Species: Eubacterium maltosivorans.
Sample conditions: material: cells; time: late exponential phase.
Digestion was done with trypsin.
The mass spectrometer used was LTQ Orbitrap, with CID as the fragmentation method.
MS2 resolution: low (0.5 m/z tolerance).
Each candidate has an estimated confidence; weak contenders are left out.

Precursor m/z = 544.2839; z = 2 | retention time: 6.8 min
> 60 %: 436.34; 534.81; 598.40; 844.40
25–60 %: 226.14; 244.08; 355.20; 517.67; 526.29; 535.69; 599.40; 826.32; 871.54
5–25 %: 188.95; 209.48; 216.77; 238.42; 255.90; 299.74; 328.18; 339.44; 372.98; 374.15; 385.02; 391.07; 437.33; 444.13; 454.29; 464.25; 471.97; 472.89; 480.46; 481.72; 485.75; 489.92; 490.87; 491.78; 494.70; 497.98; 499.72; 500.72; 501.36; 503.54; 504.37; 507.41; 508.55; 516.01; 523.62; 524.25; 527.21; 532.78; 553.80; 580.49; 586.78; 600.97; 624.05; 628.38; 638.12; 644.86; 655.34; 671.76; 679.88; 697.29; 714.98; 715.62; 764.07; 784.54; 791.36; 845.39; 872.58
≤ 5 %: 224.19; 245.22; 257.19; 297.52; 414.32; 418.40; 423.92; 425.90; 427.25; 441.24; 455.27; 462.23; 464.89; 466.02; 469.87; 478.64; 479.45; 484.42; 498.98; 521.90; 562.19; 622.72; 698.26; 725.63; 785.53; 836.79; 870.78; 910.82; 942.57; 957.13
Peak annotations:
a2+ 188.95
b2+ 216.77
y2-H2O+ 226.14
y2+ 244.08
y5++ 299.74
b4-H2O+ or y3+ 372.98
b4+ 391.07
y8++ 436.34
y9++ 500.72
y4+ 501.36
precursor-H2O++ 534.81
y5+ 598.40
y5+ iso1 599.40
y6+ or b7-H2O+ 697.29
y7+ 784.54
y7+ iso1 785.53
b8-H2O+ 826.32
b8+ 844.40
b8+ iso1 845.39
y8+ 871.54
y8+ iso1 872.58
Top candidate: SESSVPKEPK
Confidence: near certain, 99%
Molecular formula: C46H78N12O18 | Neutral mass: 1086.553 Da | Residues the ladder does not order: K7-E8, P9-K10